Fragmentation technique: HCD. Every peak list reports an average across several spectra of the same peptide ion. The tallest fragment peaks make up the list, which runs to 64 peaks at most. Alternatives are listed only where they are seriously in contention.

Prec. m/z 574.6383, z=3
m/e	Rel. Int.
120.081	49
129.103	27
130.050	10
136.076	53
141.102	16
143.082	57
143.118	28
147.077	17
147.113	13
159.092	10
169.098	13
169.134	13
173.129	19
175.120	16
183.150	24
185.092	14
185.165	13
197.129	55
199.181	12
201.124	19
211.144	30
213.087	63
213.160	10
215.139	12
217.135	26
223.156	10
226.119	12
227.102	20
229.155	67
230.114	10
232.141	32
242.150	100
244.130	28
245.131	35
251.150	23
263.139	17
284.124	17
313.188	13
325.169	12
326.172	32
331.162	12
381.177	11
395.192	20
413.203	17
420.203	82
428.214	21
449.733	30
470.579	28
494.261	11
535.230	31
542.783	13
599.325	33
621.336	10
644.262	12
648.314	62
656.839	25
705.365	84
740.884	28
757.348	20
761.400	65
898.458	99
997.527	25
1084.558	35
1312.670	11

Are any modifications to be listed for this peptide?
Negative.

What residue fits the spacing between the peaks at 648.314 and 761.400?
Gap 113.086: leucine or isoleucine (L/I), residue mass 113.084.

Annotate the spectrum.
m/z 175.120: y1 +R
m/z 232.141: y2 +G
m/z 420.203: y4 +GM
m/z 535.230: y5 +D
m/z 648.314: y6 +L
m/z 761.400: y7 +L
m/z 898.458: y8 +H
m/z 449.733: y8²⁺
m/z 997.527: y9 +V
m/z 1084.558: y10 +S
m/z 542.783: y10²⁺
m/z 599.325: y11²⁺ +L
m/z 1312.670: y12 +D
m/z 656.839: y12²⁺
m/z 705.365: y13²⁺ +P
m/z 740.884: y14²⁺ +A
m/z 494.261: y14³⁺
m/z 143.082: b2 +AA
m/z 242.150: b3 +V
m/z 313.188: b4 +A
m/z 141.102: AP-CO internal
m/z 169.098: AP internal
m/z 173.129: LS-CO internal
m/z 185.092: PD-CO internal
m/z 201.124: LS internal
m/z 213.087: PD internal
m/z 223.156: HL-CO internal
m/z 251.150: HL internal
m/z 284.124: APD internal
m/z 326.172: PDL internal
m/z 413.203: PDLS internal

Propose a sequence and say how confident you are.
AAVAPDLSVHLLDGMGR
Assignment confidence: firm, 99%